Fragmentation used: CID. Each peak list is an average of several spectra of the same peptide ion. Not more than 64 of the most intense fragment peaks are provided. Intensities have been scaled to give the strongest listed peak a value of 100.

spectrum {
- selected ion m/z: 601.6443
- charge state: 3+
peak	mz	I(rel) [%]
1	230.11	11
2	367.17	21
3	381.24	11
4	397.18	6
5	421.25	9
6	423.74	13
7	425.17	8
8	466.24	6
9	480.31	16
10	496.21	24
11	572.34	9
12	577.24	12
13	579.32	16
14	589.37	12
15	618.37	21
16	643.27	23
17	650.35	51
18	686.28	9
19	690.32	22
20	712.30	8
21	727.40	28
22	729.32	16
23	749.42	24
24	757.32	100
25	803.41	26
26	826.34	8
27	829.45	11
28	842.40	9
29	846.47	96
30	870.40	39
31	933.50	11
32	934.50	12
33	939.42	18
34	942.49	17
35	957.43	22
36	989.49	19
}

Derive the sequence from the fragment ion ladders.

Precursor m/z 601.6443, charge 3+, neutral mass 1801.911 Da.

y series, C-terminal end first, starting from the mass of water plus a proton (19.018):
y2 230.11: +211.09 = a mass that would fit N + P
y3 367.17: +137.06 = H
y4 466.24: +99.07 = V
y5 579.32: +113.08 = L/I
y6 650.35: +71.03 = A
y7 749.42: +99.07 = V
y8 846.47: +97.05 = P
y9 933.50: +87.03 = S
Spacing between the final y ion and MH+: 869.42 = a gap (residues unknown)

The b ladder begins at 1.007 (a proton) and is read from the N-terminus:
b ion 425.17: +424.16 = a gap (residues unknown)
b ion 496.21: +71.04 = A
b ion 643.27: +147.06 = F
b ion 757.32: +114.05 = N
b ion 870.40: +113.08 = L/I
b ion 957.43: +87.03 = S

Partial sequence: [gap 424.16]AFNLSPVALVH[gap 211.09]. Each L may be isoleucine.

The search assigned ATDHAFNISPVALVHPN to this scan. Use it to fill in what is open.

424.16: ATDH, 424.171 by calculation
211.09: PN, 211.096 by calculation
Total: 1801.911 Da calculated, 1801.911 Da from the precursor.

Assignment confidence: 0.99
Assigned peaks: y2+ 230.11, y3+ 367.17, y4+ 466.24, y5+ 579.32, y6+ 650.35, y7+ 749.42, y8+ 846.47, y8++ 423.74, y9+ 933.50, b4+ 425.17, b5+ 496.21, b6+ 643.27, b7+ 757.32, b8+ 870.40, b9+ 957.43, y8-NH3+ 829.45, b9-H2O+ 939.42, a4+ 397.18, a7+ 729.32, a8+ 842.40, internal-PVAL 381.24, internal-ALVH 421.25, internal-PVALV 480.31, y9+ iso1 934.50